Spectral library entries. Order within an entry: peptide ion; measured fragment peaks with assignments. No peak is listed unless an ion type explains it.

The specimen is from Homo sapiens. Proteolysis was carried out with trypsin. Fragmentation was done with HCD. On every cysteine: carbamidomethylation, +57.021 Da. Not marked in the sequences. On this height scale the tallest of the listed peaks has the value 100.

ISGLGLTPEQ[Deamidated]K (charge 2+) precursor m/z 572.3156
129.102 [18] (y1-H2O) | 130.086 [8] (y1-NH3) | 143.118 [12] (int GL-CO) | 147.113 [13] (y1) | 171.113 [7] (int GL)
173.128 [27] (a2) | 183.112 [8] (b2-H2O) | 199.108 [6] (int TP) | 201.123 [21] (b2) | 215.139 [6] (int LT)
227.102 [15] (int PE) | 228.134 [10] (int GLG) | 240.134 [40] (b3-H2O) | 258.144 [41] (b3) | 276.154 [21] (y2)
315.166 [7] (int SGLG) | 356.145 [16] (int PEQ[Deamidated]) | 387.187 [5] (y3-H2O) | 400.257 [5] (a5) | 428.249 [5] (b5)
484.238 [7] (y4-H2O) | 502.250 [100] (y4) | 585.284 [5] (y5-H2O) | 603.297 [29] (y5) | 716.381 [7] (y6)
755.392 [6] (y7-H2O) | 773.403 [55] (y7) | 886.491 [6] (y8) | 943.507 [26] (y9) | 1012.526 [4] (y10-H2O)
1013.529 [5] (y10-H2O iso1) | 1030.535 [37] (y10)
Certainty: very strong

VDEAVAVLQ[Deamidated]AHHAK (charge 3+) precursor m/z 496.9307
129.102 [27] (y1-H2O) | 130.086 [14] (y1-NH3) | 147.113 [22] (y1) | 187.107 [47] (a2) | 215.102 [51] (b2)
242.150 [25] (int AVA) | 282.144 [16] (int EAV-H2O) | 300.155 [16] (int EAV) | 316.113 [87] (int DEA) | 344.145 [13] (b3)
355.207 [39] (y3) | 371.192 [14] (int EAVA) | 403.220 [19] (y7^2+) | 415.181 [28] (b4) | 452.753 [14] (y8^2+)
488.273 [23] (y9^2+) | 492.268 [26] (y4) | 537.805 [17] (y10^2+) | 563.305 [38] (y5) | 692.344 [54] (y6)
805.430 [100] (y7) | 904.499 [51] (y8) | 975.536 [78] (y9) | 1074.607 [13] (y10)
Certainty: very strong

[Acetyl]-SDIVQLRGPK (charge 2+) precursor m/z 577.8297
101.071 [7] (immonium Q) | 102.054 [23] (a1) | 129.102 [23] (y1-H2O) | 130.086 [18] (y1-NH3) | 147.113 [29] (y1)
217.082 [19] (a2) | 227.066 [14] (b2-H2O) | 244.165 [11] (y2) | 245.077 [92] (b2) | 301.186 [13] (y3)
330.166 [12] (a3) | 340.152 [8] (b3-H2O) | 358.160 [43] (b3) | 399.253 [14] (y7^2+) | 455.793 [16] (y8^2+)
457.232 [6] (b4) | 457.283 [10] (y4) | 513.313 [6] (y9^2+) | 568.826 [21] (prec-H2O^2+) | 570.378 [24] (y5)
681.407 [14] (y6-NH3) | 698.430 [92] (y6) | 797.499 [100] (y7) | 910.584 [28] (y8)
Certainty: very strong

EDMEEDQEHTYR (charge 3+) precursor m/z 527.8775
102.055 [25] (a1) | 104.053 [62] (immonium M) | 136.076 [22] (immonium Y) | 175.119 [19] (y1) | 217.082 [16] (a2)
227.066 [32] (b2-H2O) | 233.095 [12] (int ME-CO) | 241.082 [12] (int EE-H2O) | 244.093 [8] (int DQ) | 245.076 [26] (b2)
259.092 [7] (int EE) | 261.091 [24] (int ME) | 288.649 [10] (y4^2+) | 338.182 [18] (y2) | 358.107 [25] (b3-H2O)
373.133 [7] (int EDQ) | 408.194 [7] (y6-H2O^2+) | 408.686 [22] (y6-NH3^2+) | 417.197 [7] (y6^2+) | 439.230 [34] (y3)
474.711 [46] (y7^2+) | 530.228 [55] (y8-H2O^2+) | 539.233 [65] (y8^2+) | 576.288 [41] (y4) | 594.749 [100] (y9-H2O^2+)
603.754 [58] (y9^2+) | 669.274 [27] (y10^2+) | 705.335 [25] (y5) | 833.392 [12] (y6) | 948.424 [10] (y7)
1077.465 [11] (y8)
Certainty: very strong